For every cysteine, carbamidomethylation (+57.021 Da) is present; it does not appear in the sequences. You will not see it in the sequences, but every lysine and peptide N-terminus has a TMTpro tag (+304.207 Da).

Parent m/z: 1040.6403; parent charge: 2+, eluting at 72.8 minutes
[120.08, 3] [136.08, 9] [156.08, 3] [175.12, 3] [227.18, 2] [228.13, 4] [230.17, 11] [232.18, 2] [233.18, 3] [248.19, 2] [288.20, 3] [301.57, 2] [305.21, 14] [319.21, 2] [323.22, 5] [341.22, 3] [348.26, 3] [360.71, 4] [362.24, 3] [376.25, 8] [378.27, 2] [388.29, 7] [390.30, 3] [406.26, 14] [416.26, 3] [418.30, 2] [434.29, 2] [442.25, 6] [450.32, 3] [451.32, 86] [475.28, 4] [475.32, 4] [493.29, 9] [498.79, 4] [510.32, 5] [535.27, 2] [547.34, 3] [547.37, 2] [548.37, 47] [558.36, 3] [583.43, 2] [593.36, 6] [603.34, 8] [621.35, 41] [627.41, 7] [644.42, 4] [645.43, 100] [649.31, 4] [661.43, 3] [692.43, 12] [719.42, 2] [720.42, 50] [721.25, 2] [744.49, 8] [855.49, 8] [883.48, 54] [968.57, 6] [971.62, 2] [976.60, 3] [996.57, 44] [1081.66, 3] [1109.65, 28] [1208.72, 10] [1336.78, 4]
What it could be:
  TSQVYLIVQVPPK (99%)
PTMs: only the fixed ones
Molecular formula: C85[13C]14H164N18[15N]4O25
Calculated mass: 2079.2589 Da
Backbone bonds with an ion: 12 of 12
Protein's organism: Rattus norvegicus
Neutral mass: 2079.266 Da
Order not fixed by the main ion series: none
Ion assignments:
mz,ion
136.08,imm Y
227.18,int(LI)
228.13,int(QV)
305.21,whole tag
341.22,int(IVQ)
378.27,a1
406.26,b1
434.29,y1-17
451.32,y1
475.28,b2-18
493.29,b2
548.37,y2
593.36,a3
603.34,b3-18
621.35,b3
627.41,y3-18
645.43,y3
692.43,a4
720.42,b4
744.49,y4
855.49,a5
883.48,b5
968.57,a6
971.62,y6
996.57,b6
1081.66,a7
1109.65,b7
1208.72,b8
1336.78,b9

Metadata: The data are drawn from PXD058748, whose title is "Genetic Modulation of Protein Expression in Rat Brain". The origin of the sample is Rattus norvegicus. Recorded for this sample: material: whole brain. Enzyme: trypsin. The peptide ions were fragmented by HCD; the mass spectrometer was Orbitrap Fusion.